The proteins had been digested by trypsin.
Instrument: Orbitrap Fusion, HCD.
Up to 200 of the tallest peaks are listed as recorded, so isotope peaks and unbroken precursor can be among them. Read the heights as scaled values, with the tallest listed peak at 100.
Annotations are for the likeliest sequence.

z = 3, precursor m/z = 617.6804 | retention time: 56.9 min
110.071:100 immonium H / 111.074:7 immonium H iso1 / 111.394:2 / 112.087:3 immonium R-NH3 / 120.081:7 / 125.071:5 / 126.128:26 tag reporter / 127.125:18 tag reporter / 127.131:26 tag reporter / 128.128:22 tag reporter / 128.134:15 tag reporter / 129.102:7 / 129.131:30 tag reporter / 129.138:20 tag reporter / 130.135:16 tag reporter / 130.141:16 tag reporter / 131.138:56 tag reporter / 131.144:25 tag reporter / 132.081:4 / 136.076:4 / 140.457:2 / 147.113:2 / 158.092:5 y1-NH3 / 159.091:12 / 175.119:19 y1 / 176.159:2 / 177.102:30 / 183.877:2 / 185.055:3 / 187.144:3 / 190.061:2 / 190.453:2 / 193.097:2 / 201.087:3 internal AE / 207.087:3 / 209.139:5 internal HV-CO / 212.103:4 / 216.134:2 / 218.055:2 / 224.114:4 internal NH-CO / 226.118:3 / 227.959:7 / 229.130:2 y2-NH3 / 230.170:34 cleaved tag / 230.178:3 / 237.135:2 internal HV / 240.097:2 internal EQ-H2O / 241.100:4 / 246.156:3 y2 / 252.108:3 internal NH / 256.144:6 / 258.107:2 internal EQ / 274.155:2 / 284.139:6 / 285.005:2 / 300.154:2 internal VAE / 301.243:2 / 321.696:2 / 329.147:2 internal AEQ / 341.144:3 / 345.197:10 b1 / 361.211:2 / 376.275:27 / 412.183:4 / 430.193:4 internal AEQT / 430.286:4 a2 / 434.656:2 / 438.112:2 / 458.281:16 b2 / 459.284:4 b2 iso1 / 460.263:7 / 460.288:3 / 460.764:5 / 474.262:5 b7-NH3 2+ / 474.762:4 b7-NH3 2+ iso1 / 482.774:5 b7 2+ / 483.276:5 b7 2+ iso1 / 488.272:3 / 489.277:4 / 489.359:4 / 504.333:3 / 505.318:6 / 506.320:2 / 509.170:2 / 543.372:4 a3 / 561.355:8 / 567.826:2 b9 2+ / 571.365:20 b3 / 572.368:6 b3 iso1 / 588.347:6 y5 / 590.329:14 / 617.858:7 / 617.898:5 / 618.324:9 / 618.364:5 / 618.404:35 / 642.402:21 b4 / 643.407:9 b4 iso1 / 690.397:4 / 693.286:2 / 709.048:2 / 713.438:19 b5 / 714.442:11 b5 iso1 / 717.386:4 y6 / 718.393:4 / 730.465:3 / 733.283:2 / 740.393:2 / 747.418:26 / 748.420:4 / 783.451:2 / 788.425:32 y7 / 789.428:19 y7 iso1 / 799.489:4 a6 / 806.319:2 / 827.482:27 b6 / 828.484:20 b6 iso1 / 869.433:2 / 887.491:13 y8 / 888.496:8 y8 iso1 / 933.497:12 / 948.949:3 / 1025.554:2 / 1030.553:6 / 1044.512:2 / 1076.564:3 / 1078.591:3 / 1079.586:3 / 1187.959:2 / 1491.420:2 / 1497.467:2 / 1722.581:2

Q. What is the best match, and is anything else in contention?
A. [TMT6plex]-DLIAANHVAEQTIAR
Conf.: confident, 99%

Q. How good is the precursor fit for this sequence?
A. That is an error of -1.0 ppm, since the calculated m/z is 617.6810.

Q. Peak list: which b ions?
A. b1, b2, b3, b4, b5, b6, b7 and b9.

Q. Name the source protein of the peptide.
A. Protein cueball (cue, Q95RU0), residues 91 to 105.